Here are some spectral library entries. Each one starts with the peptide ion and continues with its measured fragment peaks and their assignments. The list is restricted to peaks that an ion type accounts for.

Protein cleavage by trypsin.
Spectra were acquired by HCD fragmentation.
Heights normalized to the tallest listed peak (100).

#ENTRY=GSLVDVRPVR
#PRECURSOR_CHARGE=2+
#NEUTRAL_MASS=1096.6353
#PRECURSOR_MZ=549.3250
peak,MZ,INTENSITY %,ion
1,112.087,3,Imm-R-NH3
2,145.061,2,b2
3,158.092,2,y1-NH3
4,173.129,28,SL-CO internal
5,175.119,28,y1
6,197.129,2,PV internal
7,201.124,10,SL internal
8,240.135,20,b3-H2O
9,258.145,9,b3
10,305.196,2,y5-NH3(2+)
11,313.709,100,y5(2+)
12,354.214,3,y3-NH3
13,371.243,11,y3
14,420.757,3,y7(2+)
15,477.298,3,y8(2+)
16,510.315,5,y4-NH3
17,540.321,10,precursor-H2O(2+)
18,609.384,10,y5-NH3
19,626.410,3,y5
20,699.418,4,a7
21,724.411,25,y6-NH3
22,727.412,4,b7
23,741.437,5,y6
24,823.480,15,y7-NH3
25,840.506,3,y7
26,895.536,9,a9
27,923.532,6,b9
28,936.557,2,y8-NH3
Probability: 99%